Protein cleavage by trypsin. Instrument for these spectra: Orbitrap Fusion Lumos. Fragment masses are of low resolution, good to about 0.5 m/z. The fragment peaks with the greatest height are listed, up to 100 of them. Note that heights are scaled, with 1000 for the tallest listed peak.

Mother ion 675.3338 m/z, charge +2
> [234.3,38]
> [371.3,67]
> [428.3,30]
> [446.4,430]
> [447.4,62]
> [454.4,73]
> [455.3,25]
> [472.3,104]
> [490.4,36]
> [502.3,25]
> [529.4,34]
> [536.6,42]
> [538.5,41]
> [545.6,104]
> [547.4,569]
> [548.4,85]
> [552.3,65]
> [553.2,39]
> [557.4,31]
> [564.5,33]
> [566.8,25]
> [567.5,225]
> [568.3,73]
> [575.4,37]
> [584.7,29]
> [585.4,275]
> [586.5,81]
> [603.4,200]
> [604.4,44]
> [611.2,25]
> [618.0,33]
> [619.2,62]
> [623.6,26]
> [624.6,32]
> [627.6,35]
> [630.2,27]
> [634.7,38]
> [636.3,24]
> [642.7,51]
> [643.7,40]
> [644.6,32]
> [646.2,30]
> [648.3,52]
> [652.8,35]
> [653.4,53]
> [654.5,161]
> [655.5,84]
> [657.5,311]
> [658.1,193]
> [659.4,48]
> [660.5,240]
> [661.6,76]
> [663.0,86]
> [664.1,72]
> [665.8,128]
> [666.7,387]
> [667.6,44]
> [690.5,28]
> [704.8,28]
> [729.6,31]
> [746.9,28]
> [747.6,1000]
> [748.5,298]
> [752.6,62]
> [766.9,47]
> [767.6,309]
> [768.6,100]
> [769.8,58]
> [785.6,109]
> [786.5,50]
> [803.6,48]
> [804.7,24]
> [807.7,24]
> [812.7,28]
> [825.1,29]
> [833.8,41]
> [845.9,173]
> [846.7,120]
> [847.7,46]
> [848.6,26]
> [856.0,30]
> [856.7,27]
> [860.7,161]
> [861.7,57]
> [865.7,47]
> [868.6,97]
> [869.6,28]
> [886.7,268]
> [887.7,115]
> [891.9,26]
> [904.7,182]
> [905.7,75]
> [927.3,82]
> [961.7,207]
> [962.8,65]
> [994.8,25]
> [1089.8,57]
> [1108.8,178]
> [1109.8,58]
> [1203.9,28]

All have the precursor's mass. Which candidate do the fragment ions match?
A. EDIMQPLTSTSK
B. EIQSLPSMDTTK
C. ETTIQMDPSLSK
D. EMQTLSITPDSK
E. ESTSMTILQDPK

D, EMQTLSITPDSK.

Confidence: 0.99
Assigned peaks:
  234.3 y2
  446.4 y4
  547.4 y5
  660.5 y6
  747.6 y7
  860.7 y8
  961.7 y9
  1089.8 y10
  545.6 y10²⁺
  490.4 b4
  603.4 b5
  690.5 b6
  803.6 b7
  904.7 b8
  529.4 y5-H2O
  729.6 y7-H2O
  371.3 b3-H2O
  472.3 b4-H2O
  585.4 b5-H2O
  785.6 b7-H2O
  886.7 b8-H2O
  575.4 a5
  666.7 precursor-H2O²⁺
  447.4 y4 isotope
  548.4 y5 isotope
  604.4 b5 isotope
  661.6 y6 isotope
  748.5 y7 isotope
  804.7 b7 isotope
  861.7 y8 isotope
  887.7 b8-H2O isotope
  905.7 b8 isotope
  962.8 y9 isotope